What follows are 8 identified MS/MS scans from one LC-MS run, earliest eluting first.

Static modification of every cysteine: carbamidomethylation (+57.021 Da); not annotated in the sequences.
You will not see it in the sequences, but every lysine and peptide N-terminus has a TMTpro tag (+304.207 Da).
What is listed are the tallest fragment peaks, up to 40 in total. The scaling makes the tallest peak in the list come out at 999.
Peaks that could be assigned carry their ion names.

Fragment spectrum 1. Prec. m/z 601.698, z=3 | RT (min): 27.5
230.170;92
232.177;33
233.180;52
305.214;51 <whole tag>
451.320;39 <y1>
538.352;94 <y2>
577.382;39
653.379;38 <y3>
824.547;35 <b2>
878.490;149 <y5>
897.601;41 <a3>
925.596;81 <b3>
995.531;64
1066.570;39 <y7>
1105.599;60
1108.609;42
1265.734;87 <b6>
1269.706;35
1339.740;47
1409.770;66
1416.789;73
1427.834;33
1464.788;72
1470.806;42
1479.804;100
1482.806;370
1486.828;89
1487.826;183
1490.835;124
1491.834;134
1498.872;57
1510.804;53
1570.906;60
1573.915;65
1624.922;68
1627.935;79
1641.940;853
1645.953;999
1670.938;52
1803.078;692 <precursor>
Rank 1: KSTPQDSK (90%)
Precursor neutral mass: 1802.072 Da
Residues whose order the peaks leave open: P4-Q5

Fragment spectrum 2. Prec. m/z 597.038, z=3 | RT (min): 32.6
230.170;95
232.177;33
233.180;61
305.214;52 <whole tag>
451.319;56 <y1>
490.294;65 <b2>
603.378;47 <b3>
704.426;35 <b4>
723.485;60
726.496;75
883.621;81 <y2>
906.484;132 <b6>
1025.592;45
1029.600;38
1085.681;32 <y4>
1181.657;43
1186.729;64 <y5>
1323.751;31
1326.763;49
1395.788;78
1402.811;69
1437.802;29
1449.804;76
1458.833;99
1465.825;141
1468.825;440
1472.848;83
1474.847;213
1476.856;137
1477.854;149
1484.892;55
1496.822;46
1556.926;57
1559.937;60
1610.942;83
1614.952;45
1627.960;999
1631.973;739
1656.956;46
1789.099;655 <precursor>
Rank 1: GQITSDKK (90%)
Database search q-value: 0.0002
Precursor neutral mass: 1788.092 Da
Residues whose order the peaks leave open: G1-Q2, S5-D6

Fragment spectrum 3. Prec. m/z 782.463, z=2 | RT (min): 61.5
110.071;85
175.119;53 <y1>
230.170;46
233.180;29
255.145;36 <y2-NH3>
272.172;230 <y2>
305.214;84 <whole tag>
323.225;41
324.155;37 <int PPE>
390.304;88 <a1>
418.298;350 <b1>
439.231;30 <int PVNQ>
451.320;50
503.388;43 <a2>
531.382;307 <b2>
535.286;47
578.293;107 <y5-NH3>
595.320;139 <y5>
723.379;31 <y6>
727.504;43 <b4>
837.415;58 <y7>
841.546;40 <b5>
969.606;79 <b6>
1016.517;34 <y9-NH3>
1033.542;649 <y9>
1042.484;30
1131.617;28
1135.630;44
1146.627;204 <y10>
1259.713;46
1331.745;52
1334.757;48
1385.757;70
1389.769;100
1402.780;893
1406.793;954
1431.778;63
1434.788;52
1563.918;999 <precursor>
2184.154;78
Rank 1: LIPVNQPPEPR (99%)
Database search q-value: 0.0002
Precursor neutral mass: 1562.911 Da
Residues whose order the peaks leave open: P3-V4, P7-E9

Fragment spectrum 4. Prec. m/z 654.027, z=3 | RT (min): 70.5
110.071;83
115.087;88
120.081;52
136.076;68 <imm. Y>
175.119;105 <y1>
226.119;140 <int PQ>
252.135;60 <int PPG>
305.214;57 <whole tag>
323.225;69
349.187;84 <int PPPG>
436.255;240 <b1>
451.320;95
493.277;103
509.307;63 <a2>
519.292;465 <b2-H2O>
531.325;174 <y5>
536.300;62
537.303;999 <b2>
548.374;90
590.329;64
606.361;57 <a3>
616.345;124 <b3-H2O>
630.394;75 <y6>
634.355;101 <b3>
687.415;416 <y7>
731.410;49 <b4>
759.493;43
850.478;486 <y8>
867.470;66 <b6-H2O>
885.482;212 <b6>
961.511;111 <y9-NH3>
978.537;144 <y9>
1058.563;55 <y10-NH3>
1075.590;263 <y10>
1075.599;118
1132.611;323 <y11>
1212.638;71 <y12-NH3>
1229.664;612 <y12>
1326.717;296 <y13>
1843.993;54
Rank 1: MTPPPGPQYGVGSVLR (99%)
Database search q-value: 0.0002
Precursor neutral mass: 1959.059 Da
Residues whose order the peaks leave open: G12-L15

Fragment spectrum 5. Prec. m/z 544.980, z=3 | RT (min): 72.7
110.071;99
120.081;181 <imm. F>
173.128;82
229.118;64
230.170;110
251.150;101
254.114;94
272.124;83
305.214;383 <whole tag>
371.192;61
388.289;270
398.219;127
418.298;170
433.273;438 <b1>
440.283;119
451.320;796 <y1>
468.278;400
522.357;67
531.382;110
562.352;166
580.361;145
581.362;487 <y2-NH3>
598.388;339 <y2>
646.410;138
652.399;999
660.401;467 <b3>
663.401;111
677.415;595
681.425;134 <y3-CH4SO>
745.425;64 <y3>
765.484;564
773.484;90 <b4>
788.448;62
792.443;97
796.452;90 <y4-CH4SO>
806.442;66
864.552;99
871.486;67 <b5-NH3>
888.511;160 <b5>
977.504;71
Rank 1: QLNLDM[Oxidation]FK (99%)
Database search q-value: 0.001
Precursor neutral mass: 1631.918 Da
Residues whose order the peaks leave open: L2-N3

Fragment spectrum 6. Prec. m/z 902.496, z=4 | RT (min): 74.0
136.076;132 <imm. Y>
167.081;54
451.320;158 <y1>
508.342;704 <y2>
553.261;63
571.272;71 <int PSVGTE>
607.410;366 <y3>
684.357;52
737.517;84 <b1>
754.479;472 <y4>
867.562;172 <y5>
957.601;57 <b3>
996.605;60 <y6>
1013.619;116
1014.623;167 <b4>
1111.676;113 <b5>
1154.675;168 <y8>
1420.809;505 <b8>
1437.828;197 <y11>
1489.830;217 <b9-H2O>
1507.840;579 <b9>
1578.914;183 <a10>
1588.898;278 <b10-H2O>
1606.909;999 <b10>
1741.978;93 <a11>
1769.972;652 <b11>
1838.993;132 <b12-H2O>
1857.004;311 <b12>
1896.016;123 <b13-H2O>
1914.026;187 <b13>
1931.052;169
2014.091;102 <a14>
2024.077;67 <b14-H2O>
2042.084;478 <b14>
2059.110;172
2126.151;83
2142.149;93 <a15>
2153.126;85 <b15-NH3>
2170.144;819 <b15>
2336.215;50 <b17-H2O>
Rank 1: KYGGPPPDSVYSGQQPSVGTEIFVGK (99%)
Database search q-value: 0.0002
Precursor neutral mass: 3605.955 Da
Residues whose order the peaks leave open: Y2-G3, P6-D8, P16-V18, G19-T20

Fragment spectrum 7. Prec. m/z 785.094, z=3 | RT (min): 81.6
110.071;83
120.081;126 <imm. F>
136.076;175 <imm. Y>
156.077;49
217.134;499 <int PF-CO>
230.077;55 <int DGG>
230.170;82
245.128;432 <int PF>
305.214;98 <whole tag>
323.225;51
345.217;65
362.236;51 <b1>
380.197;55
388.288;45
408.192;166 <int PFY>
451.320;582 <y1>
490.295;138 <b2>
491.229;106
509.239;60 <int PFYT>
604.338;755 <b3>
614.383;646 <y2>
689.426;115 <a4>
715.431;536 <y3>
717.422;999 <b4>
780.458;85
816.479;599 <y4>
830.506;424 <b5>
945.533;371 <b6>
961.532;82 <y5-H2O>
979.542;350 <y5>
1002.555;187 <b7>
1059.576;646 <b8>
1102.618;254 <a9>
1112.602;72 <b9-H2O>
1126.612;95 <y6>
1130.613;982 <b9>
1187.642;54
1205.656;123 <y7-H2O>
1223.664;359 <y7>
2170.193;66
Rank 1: GQNLLDGGAPFYTTYK (99%)
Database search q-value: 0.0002
Precursor neutral mass: 2352.260 Da
Residues whose order the peaks leave open: none

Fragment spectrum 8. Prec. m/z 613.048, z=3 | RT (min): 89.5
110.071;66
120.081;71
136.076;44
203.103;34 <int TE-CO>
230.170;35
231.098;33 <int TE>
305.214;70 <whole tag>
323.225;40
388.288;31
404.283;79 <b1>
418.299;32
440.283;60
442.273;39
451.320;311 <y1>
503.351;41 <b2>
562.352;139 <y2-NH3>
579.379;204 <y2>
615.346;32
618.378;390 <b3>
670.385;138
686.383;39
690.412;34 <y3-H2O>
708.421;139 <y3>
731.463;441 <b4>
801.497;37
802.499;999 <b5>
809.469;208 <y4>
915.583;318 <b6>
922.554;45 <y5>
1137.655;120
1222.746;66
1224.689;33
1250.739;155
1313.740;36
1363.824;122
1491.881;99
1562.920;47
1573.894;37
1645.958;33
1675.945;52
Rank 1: VVDLALLTEQK (99%)
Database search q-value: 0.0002
Precursor neutral mass: 1836.122 Da
Residues whose order the peaks leave open: none

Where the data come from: The sample is from Rattus norvegicus. Recorded for this sample: material: hippocampus; time: aged (70 weeks old at start); tmt mix: ethanol gavage and water gavage rats; fraction: 10. The enzyme used for digestion was trypsin. Spectra were acquired on Q Exactive HF.